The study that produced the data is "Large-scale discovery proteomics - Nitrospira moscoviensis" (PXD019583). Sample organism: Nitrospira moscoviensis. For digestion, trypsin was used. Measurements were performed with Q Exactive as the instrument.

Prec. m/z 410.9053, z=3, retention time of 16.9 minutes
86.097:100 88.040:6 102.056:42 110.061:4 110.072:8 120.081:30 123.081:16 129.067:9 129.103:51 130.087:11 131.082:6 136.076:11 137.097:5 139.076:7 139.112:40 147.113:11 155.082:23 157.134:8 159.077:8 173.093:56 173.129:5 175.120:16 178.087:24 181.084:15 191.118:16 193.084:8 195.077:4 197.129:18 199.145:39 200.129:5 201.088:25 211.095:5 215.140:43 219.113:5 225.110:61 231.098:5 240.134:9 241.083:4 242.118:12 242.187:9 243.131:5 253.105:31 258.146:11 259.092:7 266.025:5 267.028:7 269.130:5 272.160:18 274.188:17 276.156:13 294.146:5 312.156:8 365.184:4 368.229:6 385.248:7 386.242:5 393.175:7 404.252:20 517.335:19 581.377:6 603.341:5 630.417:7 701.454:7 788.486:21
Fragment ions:
- imm L/I, 86.097
- imm E, 102.056
- y1-H2O, 129.103
- y1-NH3, 130.087
- y1, 147.113
- a2, 173.093
- b2, 201.088
- y2-H2O, 258.146
- int ISA, 272.160
- y2, 276.156
- y3-H2O, 386.242
- y3, 404.252
- y4, 517.335
- y5, 630.417
- y6, 701.454
- y7, 788.486
First choice: AEEISAIIKEK
Match confidence: 99%
Alternatives: n/a
PTMs: none; Chemical formula: C54H95N13O19; Explained intensity: 41%; Bonds covered: 8 of 10; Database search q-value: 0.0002; From protein: ATP synthase subunit alpha (atpA, A0A0K2G725); Protein positions: 5-15; Species: Nitrospira moscoviensis; Measured neutral mass: 1229.694 Da